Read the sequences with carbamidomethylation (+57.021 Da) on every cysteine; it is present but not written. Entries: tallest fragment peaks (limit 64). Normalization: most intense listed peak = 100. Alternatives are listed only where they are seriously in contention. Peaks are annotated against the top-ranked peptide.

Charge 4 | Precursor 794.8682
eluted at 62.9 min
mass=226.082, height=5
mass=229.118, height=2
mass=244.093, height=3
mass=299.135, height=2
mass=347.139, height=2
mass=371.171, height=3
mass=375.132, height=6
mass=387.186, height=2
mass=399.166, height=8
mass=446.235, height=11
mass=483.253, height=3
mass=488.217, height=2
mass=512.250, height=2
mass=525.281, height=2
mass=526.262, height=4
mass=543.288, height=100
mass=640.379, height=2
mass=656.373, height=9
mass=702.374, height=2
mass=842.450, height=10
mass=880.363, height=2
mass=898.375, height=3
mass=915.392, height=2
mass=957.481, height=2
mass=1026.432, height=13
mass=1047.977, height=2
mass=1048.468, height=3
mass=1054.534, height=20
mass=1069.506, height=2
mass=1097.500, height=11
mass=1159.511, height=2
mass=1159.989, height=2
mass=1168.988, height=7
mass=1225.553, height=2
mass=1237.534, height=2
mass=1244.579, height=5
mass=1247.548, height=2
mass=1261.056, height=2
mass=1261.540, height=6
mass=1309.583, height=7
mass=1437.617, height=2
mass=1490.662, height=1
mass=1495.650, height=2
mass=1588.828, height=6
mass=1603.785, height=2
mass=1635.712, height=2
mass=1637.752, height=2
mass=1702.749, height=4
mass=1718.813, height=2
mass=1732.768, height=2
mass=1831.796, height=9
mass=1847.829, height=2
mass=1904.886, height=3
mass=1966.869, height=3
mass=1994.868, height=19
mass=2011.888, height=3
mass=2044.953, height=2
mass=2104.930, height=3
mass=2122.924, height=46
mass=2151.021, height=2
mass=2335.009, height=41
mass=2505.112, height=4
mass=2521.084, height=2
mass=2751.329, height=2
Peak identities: {"226.082": "b2-H2O", "229.118": "internal-LD", "244.093": "b2", "347.139": "a3", "375.132": "b3", "387.186": "internal-LDAS", "399.166": "internal-PDW", "446.235": "y4", "488.217": "b4", "512.250": "internal-PDWI", "525.281": "y5-H2O", "526.262": "y5-NH3", "543.288": "y5", "656.373": "y6", "842.450": "y7", "880.363": "b8-H2O", "898.375": "b8", "957.481": "y8", "1026.432": "b9", "1054.534": "y9", "1237.534": "b11", "1261.056": "b21 2+", "1490.662": "b13", "1702.749": "b15", "1831.796": "b16", "1966.869": "a17", "1994.868": "b17", "2104.930": "b18-H2O", "2122.924": "b18", "2151.021": "y18", "2335.009": "b20", "2521.084": "b21"}
Match: (ac)-SNMLDASHQPNPRPDEYQPDWIPPSSR
Confidence: 99%
PTMs: acetylation on the N-terminus; Intensity explained: 77%; From protein: Uncharacterized protein (SMACR_12797, A0A8S9A246); Protein positions: 2-28; Taxon: Sordaria macrospora; Measured neutral mass: 3175.444 Da

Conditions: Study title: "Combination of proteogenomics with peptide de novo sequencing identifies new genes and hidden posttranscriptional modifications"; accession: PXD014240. Sample origin: Sordaria macrospora. Recorded for this sample: strain: R19027 (wild type); genotype: wild type; genome: PRJNA391581; material: mycelium; time: 7 days; medium: BMM liquid medium; method: trypsin digestion, pH 8. The protease here was trypsin.